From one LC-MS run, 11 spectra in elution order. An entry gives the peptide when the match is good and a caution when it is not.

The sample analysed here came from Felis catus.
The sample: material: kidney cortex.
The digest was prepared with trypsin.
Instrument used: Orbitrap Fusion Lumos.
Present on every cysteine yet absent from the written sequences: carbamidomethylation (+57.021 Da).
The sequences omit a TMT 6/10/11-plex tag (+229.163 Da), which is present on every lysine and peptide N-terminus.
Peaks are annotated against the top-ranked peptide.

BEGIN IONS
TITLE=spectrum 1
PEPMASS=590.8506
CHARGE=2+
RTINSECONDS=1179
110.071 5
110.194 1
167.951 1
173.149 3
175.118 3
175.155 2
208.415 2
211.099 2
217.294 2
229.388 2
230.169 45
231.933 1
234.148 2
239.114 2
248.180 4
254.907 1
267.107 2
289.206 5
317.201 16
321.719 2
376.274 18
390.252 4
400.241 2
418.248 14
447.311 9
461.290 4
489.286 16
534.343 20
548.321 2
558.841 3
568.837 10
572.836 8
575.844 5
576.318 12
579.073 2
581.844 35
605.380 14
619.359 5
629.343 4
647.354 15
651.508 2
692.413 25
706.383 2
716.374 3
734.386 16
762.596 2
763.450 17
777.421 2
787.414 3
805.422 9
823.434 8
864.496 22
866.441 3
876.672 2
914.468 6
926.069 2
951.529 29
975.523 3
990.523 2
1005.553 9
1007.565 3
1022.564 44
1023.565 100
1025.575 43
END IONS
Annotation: y1 +K = 376.274; y2 +A = 447.311; y3 +S = 534.343; y4 +A = 605.380; y5 +S = 692.413; y6 +A = 763.450; y7 +T = 864.496; b1 +S = 317.201; b2 +T = 418.248; b3 +A = 489.286; b4 +S = 576.318; b5 +A = 647.354; b6 +S = 734.386; b7 +A = 805.422; b2-H2O = 400.241; b5-H2O = 629.343; b6-H2O = 716.374; b7-H2O = 787.414; a1 = 289.206; a2 = 390.252; a3 = 461.290; a4 = 548.321; a5 = 619.359; precursor-H2O(2+) = 581.844; tag ion = 230.169
Peptide matches:
#1 STASASAK, confident, 99%

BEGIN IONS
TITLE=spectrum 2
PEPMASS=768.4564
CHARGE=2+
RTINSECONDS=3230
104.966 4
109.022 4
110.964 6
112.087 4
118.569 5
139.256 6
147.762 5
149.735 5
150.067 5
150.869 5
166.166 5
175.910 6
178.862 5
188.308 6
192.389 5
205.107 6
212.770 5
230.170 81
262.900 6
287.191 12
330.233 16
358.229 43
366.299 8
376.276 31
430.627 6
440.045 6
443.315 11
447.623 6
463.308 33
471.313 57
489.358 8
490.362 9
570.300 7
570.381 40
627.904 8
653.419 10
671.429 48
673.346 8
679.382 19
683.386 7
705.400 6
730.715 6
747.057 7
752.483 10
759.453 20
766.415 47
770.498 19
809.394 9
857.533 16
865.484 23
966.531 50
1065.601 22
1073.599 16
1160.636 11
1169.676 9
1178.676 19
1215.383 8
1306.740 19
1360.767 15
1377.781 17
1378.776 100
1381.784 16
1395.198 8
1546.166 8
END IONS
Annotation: y1 +K = 376.276; y2 +S = 463.308; y4 +SE = 679.382; y5 +S = 766.415; y6 +V = 865.484; y7 +T = 966.531; y8 +V = 1065.601; y9 +L = 1178.676; b1 +G = 287.191; b2 +A = 358.229; b3 +L = 471.313; b4 +V = 570.381; b5 +T = 671.429; b6 +V = 770.498; b7 +S = 857.533; b9 +SE = 1073.599; b10 +S = 1160.636; b5-H2O = 653.419; b6-H2O = 752.483; a2 = 330.233; a3 = 443.315; precursor-H2O(2+) = 759.453; tag ion = 230.170
Peptide matches:
#1 GALVTVSSESK, confident, 99%

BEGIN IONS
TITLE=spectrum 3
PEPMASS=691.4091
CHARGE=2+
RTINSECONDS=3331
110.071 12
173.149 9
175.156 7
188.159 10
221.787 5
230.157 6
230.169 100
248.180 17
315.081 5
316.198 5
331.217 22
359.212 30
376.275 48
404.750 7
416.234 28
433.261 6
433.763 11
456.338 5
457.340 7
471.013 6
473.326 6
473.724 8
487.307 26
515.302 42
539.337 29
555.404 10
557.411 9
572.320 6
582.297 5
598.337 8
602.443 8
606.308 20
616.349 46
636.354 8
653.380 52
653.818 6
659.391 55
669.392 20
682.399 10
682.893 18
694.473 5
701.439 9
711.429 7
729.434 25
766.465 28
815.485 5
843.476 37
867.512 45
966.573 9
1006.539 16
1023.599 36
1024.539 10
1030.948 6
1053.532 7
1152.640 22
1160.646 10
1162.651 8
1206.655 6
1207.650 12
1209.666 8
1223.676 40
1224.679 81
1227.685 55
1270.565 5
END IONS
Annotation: y1 +K = 376.275; y2 +Y = 539.337; y3 +N = 653.380; y4 +I = 766.465; y5 +T = 867.512; y6 +V = 966.573; y7 +G = 1023.599; b1 +E = 359.212; b2 +G = 416.234; b3 +V = 515.302; b4 +T = 616.349; b5 +I = 729.434; b6 +N = 843.476; b7 +Y = 1006.539; y3-NH3 = 636.354; b4-H2O = 598.337; b5-H2O = 711.429; a1 = 331.217; a3 = 487.307; a5 = 701.439; a6 = 815.485; precursor-H2O(2+) = 682.399; precursor-NH3(2+) = 682.893; tag ion = 230.169
Peptide matches:
#1 EGVTINYK, confident, 99%

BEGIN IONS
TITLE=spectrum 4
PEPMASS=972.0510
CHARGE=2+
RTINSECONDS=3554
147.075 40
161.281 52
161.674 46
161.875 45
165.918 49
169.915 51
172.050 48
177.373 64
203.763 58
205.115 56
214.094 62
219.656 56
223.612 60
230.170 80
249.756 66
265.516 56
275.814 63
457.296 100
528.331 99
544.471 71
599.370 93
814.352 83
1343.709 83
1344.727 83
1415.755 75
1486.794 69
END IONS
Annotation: y12 = 1343.709; b3 +AGV = 457.296; b4 +A = 528.331; b5 +A = 599.370; tag ion = 230.170
Peptide matches:
#1 AGVAAPVTQVTVQSTQR as its M+1 isotope, possible, 60%

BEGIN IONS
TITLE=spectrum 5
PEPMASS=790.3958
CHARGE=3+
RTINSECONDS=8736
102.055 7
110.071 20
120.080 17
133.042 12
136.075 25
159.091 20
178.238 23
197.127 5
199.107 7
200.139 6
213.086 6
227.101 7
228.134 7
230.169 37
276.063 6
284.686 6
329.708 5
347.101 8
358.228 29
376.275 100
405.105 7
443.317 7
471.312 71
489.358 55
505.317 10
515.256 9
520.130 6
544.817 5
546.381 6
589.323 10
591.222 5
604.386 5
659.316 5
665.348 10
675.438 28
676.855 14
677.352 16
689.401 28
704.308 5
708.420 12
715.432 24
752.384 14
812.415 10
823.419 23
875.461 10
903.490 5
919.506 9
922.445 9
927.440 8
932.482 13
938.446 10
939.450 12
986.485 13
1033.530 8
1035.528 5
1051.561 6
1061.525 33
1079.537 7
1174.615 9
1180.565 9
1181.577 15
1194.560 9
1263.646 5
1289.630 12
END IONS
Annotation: y1 +K = 376.275; y2 +E = 505.317; y3 +C = 665.348; y4 +F = 812.415; y5 +D = 927.440; b3 +EVM = 589.323; b4 +Y = 752.384; b5 +A = 823.419; b6 +Y = 986.485; imm. E = 102.055; imm. F = 120.080; imm. C(cam) = 133.042; imm. Y = 136.075; tag ion = 230.169
Peptide matches:
#1 EVMYAYVDQLDFCEK as its M+1 isotope, confident, 99%

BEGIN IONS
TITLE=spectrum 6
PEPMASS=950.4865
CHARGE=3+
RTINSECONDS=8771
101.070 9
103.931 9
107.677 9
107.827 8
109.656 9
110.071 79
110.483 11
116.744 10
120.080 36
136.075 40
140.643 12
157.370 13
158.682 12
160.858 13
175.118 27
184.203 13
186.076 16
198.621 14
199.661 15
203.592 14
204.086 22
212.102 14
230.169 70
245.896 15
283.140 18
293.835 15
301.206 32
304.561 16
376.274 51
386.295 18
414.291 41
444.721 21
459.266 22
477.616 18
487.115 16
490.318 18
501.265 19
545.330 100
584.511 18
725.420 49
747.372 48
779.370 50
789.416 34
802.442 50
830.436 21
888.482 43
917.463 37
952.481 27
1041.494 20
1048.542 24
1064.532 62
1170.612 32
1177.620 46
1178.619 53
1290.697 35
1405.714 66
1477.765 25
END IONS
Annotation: y1 +R = 175.118; y4 +GNL = 459.266; y7 +ITE = 802.442; y8 +D = 917.463; y9 +F = 1064.532; y10 +I = 1177.620; y11 +I = 1290.697; b1 +A = 301.206; b2 +I = 414.291; b3 +M = 545.330; b5 +PM[Oxidation] = 789.416; b6 +Y = 952.481; b12(2+) = 779.370; b5-CH4SO = 725.420; b6-CH4SO = 888.482; b9-CH4SO = 1170.612; a2 = 386.295; internal-PAN = 283.140; imm. H = 110.071; imm. F = 120.080; imm. Y = 136.075; tag ion = 230.169; y10 iso1 = 1178.619
Peptide matches:
#1 AIMPM[Oxidation]YPANHADIIFDITEGNLR as its M+2 isotope, probable, 95%

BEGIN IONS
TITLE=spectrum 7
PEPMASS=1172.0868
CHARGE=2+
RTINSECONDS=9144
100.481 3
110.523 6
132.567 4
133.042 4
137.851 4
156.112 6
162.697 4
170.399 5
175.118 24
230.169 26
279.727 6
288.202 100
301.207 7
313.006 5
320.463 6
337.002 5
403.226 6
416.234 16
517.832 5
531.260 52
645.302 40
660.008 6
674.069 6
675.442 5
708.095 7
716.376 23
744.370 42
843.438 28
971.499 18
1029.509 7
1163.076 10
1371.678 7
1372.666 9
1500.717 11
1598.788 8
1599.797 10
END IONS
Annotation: y1 +R = 175.118; y2 +I = 288.202; y3 +D = 403.226; y11 = 1371.678; y13 +VQ = 1598.788; b1 +A = 301.207; b2 +D = 416.234; b3 +D = 531.260; b4 +N = 645.302; b5 +V = 744.370; b6 +V = 843.438; b7 +Q = 971.499; a5 = 716.376; precursor-NH3(2+) = 1163.076; imm. C(cam) = 133.042; tag ion = 230.169; y13 iso1 = 1599.797
Peptide matches:
#1 ADDNVVQGCFSQLLYDIR as its M+1 isotope, confident, 99%

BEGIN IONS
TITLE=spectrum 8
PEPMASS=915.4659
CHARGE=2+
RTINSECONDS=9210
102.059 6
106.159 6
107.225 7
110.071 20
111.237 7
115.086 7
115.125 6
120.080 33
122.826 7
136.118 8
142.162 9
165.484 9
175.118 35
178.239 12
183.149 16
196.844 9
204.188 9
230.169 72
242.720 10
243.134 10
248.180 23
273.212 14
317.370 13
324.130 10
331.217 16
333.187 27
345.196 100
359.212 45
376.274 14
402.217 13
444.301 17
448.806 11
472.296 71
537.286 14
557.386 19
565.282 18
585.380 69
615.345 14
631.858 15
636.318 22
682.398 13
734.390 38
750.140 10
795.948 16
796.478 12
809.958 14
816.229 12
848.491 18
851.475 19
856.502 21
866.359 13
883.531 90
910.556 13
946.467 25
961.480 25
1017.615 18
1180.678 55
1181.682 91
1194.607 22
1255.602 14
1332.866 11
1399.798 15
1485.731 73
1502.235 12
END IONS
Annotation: y1 +R = 175.118; y3 +GT = 333.187; y10 = 1194.607; y13 +GYA = 1485.731; b1 +N[Deamidated] = 345.196; b2 +G = 402.217; b3 +Y = 565.282; b4 +A = 636.318; b7 +PVE = 961.480; a3 = 537.286; imm. F = 120.080; tag ion = 230.169
Peptide matches:
#1 N[Deamidated]GYAPVEFFLEGTR, confident, 99%

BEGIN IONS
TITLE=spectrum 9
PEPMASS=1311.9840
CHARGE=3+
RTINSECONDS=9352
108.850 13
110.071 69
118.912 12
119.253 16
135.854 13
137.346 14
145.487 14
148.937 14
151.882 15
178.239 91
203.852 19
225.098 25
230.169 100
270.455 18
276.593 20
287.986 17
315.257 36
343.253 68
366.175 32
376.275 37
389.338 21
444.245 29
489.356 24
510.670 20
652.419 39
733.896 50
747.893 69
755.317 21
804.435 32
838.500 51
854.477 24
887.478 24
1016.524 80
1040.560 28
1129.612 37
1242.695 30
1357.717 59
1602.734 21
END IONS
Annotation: y1 +K = 376.275; y2 +L = 489.356; y3 +Y = 652.419; y4 +W = 838.500; y6 +SD = 1040.560; b1 +L = 343.253; b6 = 887.478; b7 +E = 1016.524; b8 +I = 1129.612; b9 +I = 1242.695; b10 +D = 1357.717; b11(2+) +H = 747.893; b12(2+) +I = 804.435; a1 = 315.257; internal-IDH = 366.175; imm. H = 110.071; tag ion = 230.169
Peptide matches:
#1 LPSCSLEIIDHIVGNQPDQEMESASDWYLK as its M+1 isotope, possible, 55%
#2 LPSCSLEIIDHIVGN[Deamidated]QPDQEMESASDWYLK, unlikely, 25%
#3 LPSCSLEIIDHIVGNQPDQ[Deamidated]EMESASDWYLK, unlikely, 5%
The 1 Da shift has two readings: isotope or deamidation.

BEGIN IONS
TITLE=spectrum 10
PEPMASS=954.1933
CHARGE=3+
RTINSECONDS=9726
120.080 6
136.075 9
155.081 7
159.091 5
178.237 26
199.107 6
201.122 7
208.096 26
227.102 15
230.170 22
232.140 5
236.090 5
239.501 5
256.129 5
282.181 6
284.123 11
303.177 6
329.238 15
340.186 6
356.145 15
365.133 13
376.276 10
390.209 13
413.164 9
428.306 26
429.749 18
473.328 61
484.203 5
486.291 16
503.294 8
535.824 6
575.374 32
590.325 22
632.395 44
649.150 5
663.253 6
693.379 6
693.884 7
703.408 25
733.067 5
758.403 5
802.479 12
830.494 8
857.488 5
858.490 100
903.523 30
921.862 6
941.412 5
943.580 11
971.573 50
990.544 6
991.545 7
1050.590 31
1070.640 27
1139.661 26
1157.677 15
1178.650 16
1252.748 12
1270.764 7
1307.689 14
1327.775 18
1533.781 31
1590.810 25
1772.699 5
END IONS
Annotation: y2 +GR = 232.140; y3 +A = 303.177; y4 +S = 390.209; y5 +L = 503.294; y6 +S = 590.325; y7 +L = 703.408; y8 +V = 802.479; y9 +T = 903.523; y10 +F = 1050.590; y11 +Q = 1178.650; y12 +E = 1307.689; y14 +PE = 1533.781; y15 +G = 1590.810; b1 +V = 329.238; b2 +V = 428.306; b3 +F = 575.374; b4 +G = 632.395; b6 +PE = 858.490; b7 +L = 971.573; b8 +V = 1070.640; b9 +S = 1157.677; b10 +L = 1270.764; b11 +G = 1327.775; b9-H2O = 1139.661; b10-H2O = 1252.748; a6 = 830.494; a7 = 943.580; internal-GP = 155.081; internal-PE-CO = 199.107; internal-SL = 201.122; internal-PE = 227.102; internal-GPE = 284.123; internal-PEL = 340.186; internal-PEE = 356.145; internal-GPEE = 413.164; internal-PEEQ = 484.203; imm. F = 120.080; tag ion = 230.170
Peptide matches:
#1 VVFGPELVSLGPEEQFTVLSLSAGR, confident, 99%

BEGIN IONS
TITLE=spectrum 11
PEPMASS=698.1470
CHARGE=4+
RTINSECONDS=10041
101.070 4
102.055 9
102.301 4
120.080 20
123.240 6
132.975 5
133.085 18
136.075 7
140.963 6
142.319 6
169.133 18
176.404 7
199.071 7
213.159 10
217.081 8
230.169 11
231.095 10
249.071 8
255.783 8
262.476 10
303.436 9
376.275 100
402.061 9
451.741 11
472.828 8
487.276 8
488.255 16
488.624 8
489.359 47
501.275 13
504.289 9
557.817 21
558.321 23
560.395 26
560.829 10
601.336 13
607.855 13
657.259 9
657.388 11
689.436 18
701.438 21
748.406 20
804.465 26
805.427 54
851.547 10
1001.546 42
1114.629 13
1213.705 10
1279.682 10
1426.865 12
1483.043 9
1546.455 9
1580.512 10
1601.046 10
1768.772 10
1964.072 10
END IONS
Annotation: y1 +K = 376.275; y2 +I = 489.359; y3 +A = 560.395; y4 +E = 689.436; y5 +D = 804.465; b2 +EE = 488.255; b3 +I = 601.336; b4 +F = 748.406; b5 +G = 805.427; b7 +PV = 1001.546; b8 +L = 1114.629; b9 +V = 1213.705; internal-TD-H2O = 199.071; internal-VL = 213.159; internal-TD = 217.081; internal-ET = 231.095; imm. E = 102.055; imm. F = 120.080; tag ion = 230.169
Peptide matches:
#1 EEIFGPVLVVLETDTLDEAIK as its M+1 isotope, confident, 99%